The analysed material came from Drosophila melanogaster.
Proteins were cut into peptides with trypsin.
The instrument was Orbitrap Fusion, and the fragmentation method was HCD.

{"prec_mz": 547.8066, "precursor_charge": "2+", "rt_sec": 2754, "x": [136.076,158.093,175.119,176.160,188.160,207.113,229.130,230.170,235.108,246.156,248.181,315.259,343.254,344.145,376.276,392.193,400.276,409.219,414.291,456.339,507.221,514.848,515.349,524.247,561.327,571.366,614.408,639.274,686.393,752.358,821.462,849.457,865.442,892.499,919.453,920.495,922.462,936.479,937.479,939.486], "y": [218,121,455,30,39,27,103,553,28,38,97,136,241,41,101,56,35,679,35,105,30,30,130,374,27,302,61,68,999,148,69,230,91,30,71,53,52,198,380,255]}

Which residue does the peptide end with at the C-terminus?
Arginine, i.e. R.

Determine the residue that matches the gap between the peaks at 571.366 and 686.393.
Gap 115.027: aspartate (D), residue mass 115.027.

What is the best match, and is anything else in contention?
(+229.16)-LIDDYAR
Estimated confidence: 0.99

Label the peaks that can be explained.
immonium Y 136.076, y1-NH3 158.093, y1 175.119, int YA-CO 207.113, y2-NH3 229.130, whole tag 230.170, int YA 235.108, y2 246.156, a1 315.259, b1 343.254, int IDD 344.145, y3-NH3 392.193, y3 409.219, b2 456.339, y4-NH3 507.221, y4 524.247, b3 571.366, y5 639.274, b4 686.393, y6 752.358, a5 821.462, b5 849.457, a6 892.499, b6 920.495